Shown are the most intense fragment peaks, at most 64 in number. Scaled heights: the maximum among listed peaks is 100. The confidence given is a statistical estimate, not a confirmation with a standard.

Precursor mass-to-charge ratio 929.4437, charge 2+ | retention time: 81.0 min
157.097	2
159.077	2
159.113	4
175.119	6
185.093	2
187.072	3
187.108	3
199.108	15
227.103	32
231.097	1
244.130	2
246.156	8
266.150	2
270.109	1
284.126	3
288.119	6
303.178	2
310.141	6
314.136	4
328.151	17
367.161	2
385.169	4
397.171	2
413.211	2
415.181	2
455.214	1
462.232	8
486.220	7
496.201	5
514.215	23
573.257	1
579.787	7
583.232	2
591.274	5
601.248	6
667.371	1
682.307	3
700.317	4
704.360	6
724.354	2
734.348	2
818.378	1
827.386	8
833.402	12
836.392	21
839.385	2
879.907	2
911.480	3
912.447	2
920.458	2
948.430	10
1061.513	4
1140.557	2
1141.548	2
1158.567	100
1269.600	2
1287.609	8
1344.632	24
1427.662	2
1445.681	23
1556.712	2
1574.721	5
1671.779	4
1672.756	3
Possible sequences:
#1 VSPETGEPLDELESEAR (firm, 99%)
Mods: none
Theoretical neutral mass: 1856.8640 Da
Precursor mass error: +4.8 ppm
Share of listed intensity explained: 89%
Observed mass: 1856.873 Da
Order not fixed by the main ion series: S14-E15
Fragment matches: y1 = 175.119, y2 = 246.156, y4 = 462.232, y5 = 591.274, y6 = 704.360, y7 = 833.402, y8 = 948.430, y9 = 1061.513, y10 = 1158.567, y10++ = 579.787, y11 = 1287.609, y12 = 1344.632, y13 = 1445.681, y14 = 1574.721, y15 = 1671.779, y15++ = 836.392, y16++ = 879.907, b2 = 187.108, b7 = 700.317, y10-H2O = 1140.557, y10-NH3 = 1141.548, y11-H2O = 1269.600, y13-H2O = 1427.662, y14-H2O = 1556.712, y15-H2O++ = 827.386, b3-H2O = 266.150, b7-H2O = 682.307, a2 = 159.113, int(SP-CO) = 157.097, int(TG) = 159.077, int(SP) = 185.093, int(GE) = 187.072, int(PE-CO) = 199.108, int(PE) = 227.103, int(ET) = 231.097, int(ETG-H2O) = 270.109, int(GEP) = 284.126, int(ETG) = 288.119, int(PET-H2O) = 310.141, int(SPE) = 314.136, int(PET) = 328.151, int(SPET) = 415.181, int(EPLD) = 455.214, int(PETGE) = 514.215

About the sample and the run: Sample organism: Bombyx mori. Protease for the digest: trypsin. Precursors were fragmented using HCD; instrument: Orbitrap Exploris 480.